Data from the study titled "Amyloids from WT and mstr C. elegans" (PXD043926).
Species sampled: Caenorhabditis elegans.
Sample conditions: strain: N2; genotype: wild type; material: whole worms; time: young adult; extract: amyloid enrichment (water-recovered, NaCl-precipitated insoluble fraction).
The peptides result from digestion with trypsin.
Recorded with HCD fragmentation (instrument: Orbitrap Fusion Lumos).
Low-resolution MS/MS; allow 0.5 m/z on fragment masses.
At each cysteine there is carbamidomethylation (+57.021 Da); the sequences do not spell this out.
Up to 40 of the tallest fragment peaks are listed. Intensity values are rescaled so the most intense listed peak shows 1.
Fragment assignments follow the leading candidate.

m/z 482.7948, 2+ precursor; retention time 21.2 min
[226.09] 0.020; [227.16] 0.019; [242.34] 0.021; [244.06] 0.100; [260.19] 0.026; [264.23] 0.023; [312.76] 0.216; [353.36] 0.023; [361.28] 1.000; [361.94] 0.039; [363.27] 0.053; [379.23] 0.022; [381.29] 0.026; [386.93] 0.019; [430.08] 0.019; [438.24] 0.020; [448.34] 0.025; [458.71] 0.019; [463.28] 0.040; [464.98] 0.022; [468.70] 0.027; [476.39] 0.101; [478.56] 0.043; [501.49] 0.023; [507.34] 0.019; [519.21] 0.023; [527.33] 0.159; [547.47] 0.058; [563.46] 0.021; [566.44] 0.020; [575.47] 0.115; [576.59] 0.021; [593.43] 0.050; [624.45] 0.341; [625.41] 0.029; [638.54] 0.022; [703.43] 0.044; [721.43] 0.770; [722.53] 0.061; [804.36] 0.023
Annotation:
527.33  y5
264.23  y5^2
624.45  y6
312.76  y6^2
721.43  y7
361.28  y7^2
244.06  b3
438.24  b5
703.43  y7-H2O
226.09  b3-H2O
625.41  y6 M+1
722.53  y7 M+1
Rank 1: SGVPPPALVK, 0.90
Modifications: none; Molecular formula: C45H77N11O12; Theoretical neutral mass: 963.5753 Da; Share of listed intensity explained: 75%; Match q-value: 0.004; Protein: NADH dehydrogenase [ubiquinone] 1 beta subcomplex subunit 6 (ndub-6, Q23597); Measured neutral mass: 963.575 Da